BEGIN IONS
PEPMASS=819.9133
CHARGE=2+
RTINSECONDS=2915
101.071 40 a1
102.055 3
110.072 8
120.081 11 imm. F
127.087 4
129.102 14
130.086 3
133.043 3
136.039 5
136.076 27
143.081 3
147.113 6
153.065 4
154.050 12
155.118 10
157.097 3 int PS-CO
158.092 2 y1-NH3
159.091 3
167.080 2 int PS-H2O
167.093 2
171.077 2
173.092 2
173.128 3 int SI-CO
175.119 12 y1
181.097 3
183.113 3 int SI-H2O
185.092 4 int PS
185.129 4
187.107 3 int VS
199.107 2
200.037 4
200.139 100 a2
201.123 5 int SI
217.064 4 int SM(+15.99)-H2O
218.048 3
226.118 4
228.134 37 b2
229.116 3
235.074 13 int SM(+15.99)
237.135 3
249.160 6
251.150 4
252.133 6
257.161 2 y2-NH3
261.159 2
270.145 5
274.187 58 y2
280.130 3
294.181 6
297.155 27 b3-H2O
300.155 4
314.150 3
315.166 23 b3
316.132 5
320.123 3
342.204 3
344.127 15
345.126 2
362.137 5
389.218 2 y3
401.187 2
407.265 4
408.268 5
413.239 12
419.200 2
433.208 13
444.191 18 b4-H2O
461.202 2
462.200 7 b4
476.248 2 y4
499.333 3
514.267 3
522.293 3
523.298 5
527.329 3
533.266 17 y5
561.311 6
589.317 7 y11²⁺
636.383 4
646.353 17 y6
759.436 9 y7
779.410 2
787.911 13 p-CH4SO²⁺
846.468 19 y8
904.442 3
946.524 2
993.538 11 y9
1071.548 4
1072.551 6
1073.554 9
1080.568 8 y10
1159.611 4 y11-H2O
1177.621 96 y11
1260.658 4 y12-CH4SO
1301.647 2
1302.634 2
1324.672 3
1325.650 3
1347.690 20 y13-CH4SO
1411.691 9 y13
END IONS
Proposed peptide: (+57.02)-AVSM(+15.99)PSFSILGSDVR
Certainty: 70%
Runners-up: nothing close

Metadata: The sample material stems from Homo sapiens. Experimental condition: material: brain tumor tissue lysate; treatment: immunoprecipitation with anti-ANXA2 antibody; extract: ANXA2 immunoprecipitate, SDS-PAGE separated. Cleaved with trypsin. Acquired on Q Exactive with HCD.